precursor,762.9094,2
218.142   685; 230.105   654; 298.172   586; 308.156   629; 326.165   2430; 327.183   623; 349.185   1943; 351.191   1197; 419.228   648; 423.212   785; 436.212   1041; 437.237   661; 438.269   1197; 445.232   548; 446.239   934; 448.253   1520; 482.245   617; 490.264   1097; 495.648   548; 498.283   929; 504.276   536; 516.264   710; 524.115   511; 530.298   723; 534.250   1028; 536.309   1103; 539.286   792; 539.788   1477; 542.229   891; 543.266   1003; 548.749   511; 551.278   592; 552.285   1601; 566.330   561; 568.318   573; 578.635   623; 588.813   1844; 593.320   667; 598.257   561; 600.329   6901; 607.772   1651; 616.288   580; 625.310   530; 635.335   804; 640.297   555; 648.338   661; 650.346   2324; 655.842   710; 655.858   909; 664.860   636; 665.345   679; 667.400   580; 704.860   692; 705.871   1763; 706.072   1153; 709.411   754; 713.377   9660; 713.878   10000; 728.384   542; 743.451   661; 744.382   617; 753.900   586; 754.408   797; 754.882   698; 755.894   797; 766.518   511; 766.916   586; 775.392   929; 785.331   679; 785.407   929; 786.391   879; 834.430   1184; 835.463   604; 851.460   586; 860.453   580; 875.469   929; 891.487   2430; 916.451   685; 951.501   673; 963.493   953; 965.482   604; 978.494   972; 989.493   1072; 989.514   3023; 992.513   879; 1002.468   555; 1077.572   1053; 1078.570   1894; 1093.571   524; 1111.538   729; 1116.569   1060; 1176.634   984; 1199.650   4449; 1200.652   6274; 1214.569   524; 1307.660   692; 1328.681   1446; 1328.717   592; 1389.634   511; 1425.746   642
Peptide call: VPEPINLQWVMAK
Assignment confidence: 99%
Calculated monoisotopic mass: 1523.8170 Da | Explained intensity: 52% | Backbone bonds with an ion: 9 of 12 | Neutral mass: 1523.804 Da
What each peak is: {"298.172": "a3+", "308.156": "b3-H2O+", "326.165": "b3+", "349.185": "y3+", "437.237": "int(PEPI)", "438.269": "int(PINL)", "448.253": "y4+", "536.309": "b5+", "551.278": "int(PEPIN)", "600.329": "y10++", "650.346": "b6+", "655.858": "y11-H2O++", "664.860": "y11++", "704.860": "y12-NH3++", "713.377": "y12++", "713.878": "y12++ 13C", "753.900": "prec-H2O++", "754.408": "prec-NH3++", "875.469": "y7+", "891.487": "b8+", "989.514": "y8+", "1077.572": "b9+", "1176.634": "b10+", "1199.650": "y10+", "1200.652": "y10+ 13C", "1307.660": "b11+", "1328.717": "y11+", "1425.746": "y12+"}

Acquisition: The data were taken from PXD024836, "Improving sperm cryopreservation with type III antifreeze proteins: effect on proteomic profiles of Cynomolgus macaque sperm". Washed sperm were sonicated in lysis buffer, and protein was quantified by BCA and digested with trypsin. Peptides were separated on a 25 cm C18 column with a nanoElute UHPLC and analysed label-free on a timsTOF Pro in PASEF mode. Conditions of this sample: organism: Macaca fascicularis; material: sperm. Protein digestion was performed with trypsin. Spectra were acquired on timsTOF Pro.